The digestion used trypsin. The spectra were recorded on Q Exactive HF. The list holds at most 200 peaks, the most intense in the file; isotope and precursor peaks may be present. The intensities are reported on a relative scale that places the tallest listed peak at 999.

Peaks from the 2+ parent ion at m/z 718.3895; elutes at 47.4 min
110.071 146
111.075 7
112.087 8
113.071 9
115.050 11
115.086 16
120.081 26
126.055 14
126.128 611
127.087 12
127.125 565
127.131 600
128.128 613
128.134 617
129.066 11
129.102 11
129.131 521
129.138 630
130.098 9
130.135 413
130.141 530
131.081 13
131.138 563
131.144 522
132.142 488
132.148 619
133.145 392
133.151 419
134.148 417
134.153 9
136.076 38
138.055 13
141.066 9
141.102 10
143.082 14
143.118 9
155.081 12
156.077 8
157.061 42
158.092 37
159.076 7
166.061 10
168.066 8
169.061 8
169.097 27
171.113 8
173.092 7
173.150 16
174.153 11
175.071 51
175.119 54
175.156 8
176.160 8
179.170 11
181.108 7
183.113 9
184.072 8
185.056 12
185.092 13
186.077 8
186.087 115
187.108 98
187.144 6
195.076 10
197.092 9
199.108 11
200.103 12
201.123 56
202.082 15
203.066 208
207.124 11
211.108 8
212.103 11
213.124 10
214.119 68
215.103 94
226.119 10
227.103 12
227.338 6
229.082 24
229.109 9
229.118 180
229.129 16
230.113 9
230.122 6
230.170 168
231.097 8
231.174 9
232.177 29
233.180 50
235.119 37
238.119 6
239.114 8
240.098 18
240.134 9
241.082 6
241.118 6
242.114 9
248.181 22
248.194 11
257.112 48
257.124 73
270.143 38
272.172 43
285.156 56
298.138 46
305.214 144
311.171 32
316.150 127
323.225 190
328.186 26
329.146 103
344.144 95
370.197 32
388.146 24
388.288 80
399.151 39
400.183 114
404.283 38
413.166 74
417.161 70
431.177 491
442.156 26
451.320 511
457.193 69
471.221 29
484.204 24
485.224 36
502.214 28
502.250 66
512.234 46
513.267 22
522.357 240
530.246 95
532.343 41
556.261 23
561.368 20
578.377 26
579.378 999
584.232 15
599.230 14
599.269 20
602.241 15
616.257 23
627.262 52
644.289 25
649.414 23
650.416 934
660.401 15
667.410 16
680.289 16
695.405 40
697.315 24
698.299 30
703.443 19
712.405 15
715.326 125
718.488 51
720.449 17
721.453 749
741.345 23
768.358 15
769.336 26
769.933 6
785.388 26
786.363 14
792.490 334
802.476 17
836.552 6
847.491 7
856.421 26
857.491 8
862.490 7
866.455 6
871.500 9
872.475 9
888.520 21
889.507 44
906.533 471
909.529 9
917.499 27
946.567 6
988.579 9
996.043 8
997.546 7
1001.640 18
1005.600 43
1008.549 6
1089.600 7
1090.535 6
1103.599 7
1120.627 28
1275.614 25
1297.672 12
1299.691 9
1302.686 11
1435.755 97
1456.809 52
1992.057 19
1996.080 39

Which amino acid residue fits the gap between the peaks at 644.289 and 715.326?
The two peaks differ by 71.037; this matches alanine (A), residue mass 71.037.

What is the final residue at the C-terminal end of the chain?
Lysine [K].

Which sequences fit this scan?
SDIDVNAAAGAK[+304.2071]
P(correct): 99%
Other contenders: n/a

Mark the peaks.
ion	m/z
int(AA-CO)	115.086
tag reporter	126.128
tag reporter	127.125
tag reporter	127.131
tag reporter	128.128
tag reporter	128.134
int(AG)	129.066
tag reporter	129.131
tag reporter	129.138
tag reporter	130.135
tag reporter	130.141
tag reporter	131.138
tag reporter	131.144
tag reporter	132.142
tag reporter	132.148
tag reporter	133.145
tag reporter	133.151
tag reporter	134.148
tag reporter	134.153
int(AA)	143.082
int(NA-CO)	158.092
a2	175.071
b2-H2O	185.056
int(NA)	186.087
int(DV-CO)	187.108
int(AAG)	200.103
int(DI-CO)	201.123
b2	203.066
int(VN)	214.119
int(DV)	215.103
int(DI)	229.118
int(DI) iso1	230.122
int(NAA)	257.124
int(VNA)	285.156
b3-H2O	298.138
cleaved tag	305.214
b3	316.150
int(IDV)	328.186
int(DVN)	329.146
int(DID)	344.144
int(DVNA)	400.183
b4-H2O	413.166
b4	431.177
y1	451.320
a5	502.250
b5-H2O	512.234
y2	522.357
b5	530.246
y3-H2O	561.368
y3	579.378
b6-NH3	627.262
b6	644.289
y4	650.416
b7-H2O	697.315
b7-NH3	698.299
b7	715.326
y5	721.453
b8-H2O	768.358
b8-NH3	769.336
b8	786.363
y6	792.490
y7-NH3	889.507
y7	906.533
y8-NH3	988.579
y8	1005.600
y9-NH3	1103.599
y9	1120.627

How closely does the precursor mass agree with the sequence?
That is an error of +0.4 ppm, since the calculated m/z is 718.3892.

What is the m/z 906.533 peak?
The annotation at m/z 906.533 is y7, which stands for the last 7 residues (NAAAGAK), charge 1+.

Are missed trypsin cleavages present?
Zero.